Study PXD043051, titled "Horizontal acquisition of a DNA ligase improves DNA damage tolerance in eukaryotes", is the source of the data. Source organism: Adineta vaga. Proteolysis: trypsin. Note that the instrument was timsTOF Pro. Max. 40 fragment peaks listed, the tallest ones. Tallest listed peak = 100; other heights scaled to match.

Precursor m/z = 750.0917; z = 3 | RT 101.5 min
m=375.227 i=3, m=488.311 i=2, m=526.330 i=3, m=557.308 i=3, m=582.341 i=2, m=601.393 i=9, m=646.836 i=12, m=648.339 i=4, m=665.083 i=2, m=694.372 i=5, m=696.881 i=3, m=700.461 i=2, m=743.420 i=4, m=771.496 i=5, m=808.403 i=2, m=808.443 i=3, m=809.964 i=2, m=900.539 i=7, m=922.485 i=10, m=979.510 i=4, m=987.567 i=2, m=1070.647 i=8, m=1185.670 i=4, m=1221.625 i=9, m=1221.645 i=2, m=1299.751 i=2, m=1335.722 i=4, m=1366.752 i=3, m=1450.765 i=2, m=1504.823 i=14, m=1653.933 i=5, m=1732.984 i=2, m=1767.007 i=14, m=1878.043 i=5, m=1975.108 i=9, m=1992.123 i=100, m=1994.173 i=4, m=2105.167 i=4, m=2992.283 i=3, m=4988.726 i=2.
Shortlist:
* [Acetyl]-TLPQLFAHIDGIEAVLILDK 99%
Molecular formula: C105H170N24O30 | Calculated mass: 2247.2515 Da | Precursor error: +0.8 ppm | Bond coverage: 12 of 19 | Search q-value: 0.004 | Protein: Roadblock/LAMTOR2 domain-containing protein (EDS130_LOCUS1156, A0A815WLI3) | Order not shown by the fragments: P3-Q4, F6-I9, G11-I12, L18-K20
Annotation:
y18: 1992.123
y16: 1767.007
y18-NH3: 1975.108
y5: 601.393
y10: 1070.647
y8: 900.539
y17-NH3: 1878.043
internal-PQLFAH: 694.372
y15: 1653.933
y7: 771.496
y11: 1185.670
y19: 2105.167
y3: 375.227
internal-PQLFA: 557.308
y6: 700.461
y4: 488.311
y18-H2O++: 987.567